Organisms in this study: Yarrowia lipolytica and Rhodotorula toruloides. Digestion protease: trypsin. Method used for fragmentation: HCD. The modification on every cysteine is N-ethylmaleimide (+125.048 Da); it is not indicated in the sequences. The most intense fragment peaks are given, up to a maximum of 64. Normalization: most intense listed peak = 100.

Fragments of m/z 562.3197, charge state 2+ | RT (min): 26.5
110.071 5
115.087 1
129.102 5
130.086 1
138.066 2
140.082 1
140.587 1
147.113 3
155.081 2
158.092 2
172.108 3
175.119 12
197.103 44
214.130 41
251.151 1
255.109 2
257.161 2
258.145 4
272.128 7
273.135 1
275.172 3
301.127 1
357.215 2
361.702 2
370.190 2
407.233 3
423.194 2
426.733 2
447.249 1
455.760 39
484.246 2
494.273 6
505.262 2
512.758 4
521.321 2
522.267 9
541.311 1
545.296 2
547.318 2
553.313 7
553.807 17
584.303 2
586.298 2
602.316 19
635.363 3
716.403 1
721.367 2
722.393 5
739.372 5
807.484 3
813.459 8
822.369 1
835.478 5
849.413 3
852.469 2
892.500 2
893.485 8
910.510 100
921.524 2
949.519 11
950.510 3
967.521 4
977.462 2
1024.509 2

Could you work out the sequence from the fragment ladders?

The precursor ion at m/z 562.3197 carries charge 2+, so its neutral mass is 1122.625 Da.

y ladder, starting at 19.018 for water plus a proton, read from the C-terminus:
y1 175.119: +156.101 = R
y? 716.403: +541.284 = a gap of unknown composition
y? 813.459: +97.056 = P
y? 910.510: +97.051 = P
From the last y ion to the intact peptide (MH+): 213.12 = a gap that may be G + R, or N + V (this step gives no order)

Reading the b ions from the N-terminus, with a proton (1.007) as the start:
b2 214.130: +213.123 = a gap that may be G + R, or N + V (this step gives no order)
b? 521.321: +307.191 = a gap of unknown composition
b? 635.363: +114.042 = N
b? 722.393: +87.030 = S
b? 835.478: +113.085 = L/I
b? 949.519: +114.041 = N
MH+ less water exceeds the last b ion by 156.10, corresponding to R

b 521.321 plus y 716.403 differs from the neutral mass plus two protons by 113.08 = L/I

From these steps alone: [213.123 Da]PPLNSLNR. L stands for leucine or isoleucine, which have the same mass.

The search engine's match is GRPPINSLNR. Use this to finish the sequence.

Gap 213.123 -> GR (213.123)
Total: 1122.626 Da calculated, 1122.625 Da from the precursor.

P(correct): 99%
Peak labels: 175.119 y1, 716.403 y6, 813.459 y7, 407.233 y7²⁺, 910.510 y8, 455.760 y8²⁺, 214.130 b2, 521.321 b5, 635.363 b6, 722.393 b7, 361.702 b7²⁺, 835.478 b8, 949.519 b9, 158.092 y1-NH3, 586.298 y5-NH3, 892.500 y8-H2O, 893.485 y8-NH3, 447.249 y8-NH3²⁺, 197.103 b2-NH3, 807.484 a8, 921.524 a9, 553.313 p-H2O²⁺, 553.807 p-NH3²⁺